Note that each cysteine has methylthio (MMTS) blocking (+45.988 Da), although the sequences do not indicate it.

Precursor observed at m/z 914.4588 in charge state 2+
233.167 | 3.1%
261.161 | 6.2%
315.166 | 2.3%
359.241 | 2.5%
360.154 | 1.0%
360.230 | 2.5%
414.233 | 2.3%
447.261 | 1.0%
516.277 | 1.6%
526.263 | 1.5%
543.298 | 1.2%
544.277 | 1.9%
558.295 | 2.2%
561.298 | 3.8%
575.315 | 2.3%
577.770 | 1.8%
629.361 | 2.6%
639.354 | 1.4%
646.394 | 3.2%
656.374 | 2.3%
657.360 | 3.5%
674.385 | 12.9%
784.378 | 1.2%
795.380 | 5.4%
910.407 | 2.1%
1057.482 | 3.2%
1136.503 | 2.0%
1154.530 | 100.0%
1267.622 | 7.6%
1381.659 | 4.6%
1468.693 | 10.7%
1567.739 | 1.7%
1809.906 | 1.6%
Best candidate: LFVSNLPFDCTSVALR, probability 99%
Modified residues: only the fixed ones
Chemical formula: C82H130N20O23S2
Mass error: -1.6 ppm
Bonds covered: 10 of 15
Protein: RNA-binding protein, putative (Tb09.211.4540, Q38D54)
Species: Trypanosoma brucei
Observed mass: 1826.903 Da
Order not fixed by the main ion series: L1-F2, T11-V13, A14-R16
Fragment assignments: 233.167 a2; 261.161 b2; 315.166 int. SNL; 359.241 y3; 360.154 int. PFD; 360.230 b3; 414.233 int. VSNL; 447.261 b4; 543.298 b5-H2O; 544.277 b5-NH3; 561.298 b5; 577.770 y10++; 629.361 y6-NH3; 646.394 y6; 656.374 b6-H2O; 657.360 b6-NH3; 674.385 b6; 784.378 y14++; 795.380 y7; 910.407 y8; 1057.482 y9; 1136.503 y10-H2O; 1154.530 y10; 1267.622 y11; 1381.659 y12; 1468.693 y13; 1567.739 y14

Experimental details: The sample was taken from Trypanosoma brucei. Sample conditions: genotype: PIH1D1 RNAi knockdown. The protease used was trypsin. Instrument of acquisition: TripleTOF 5600.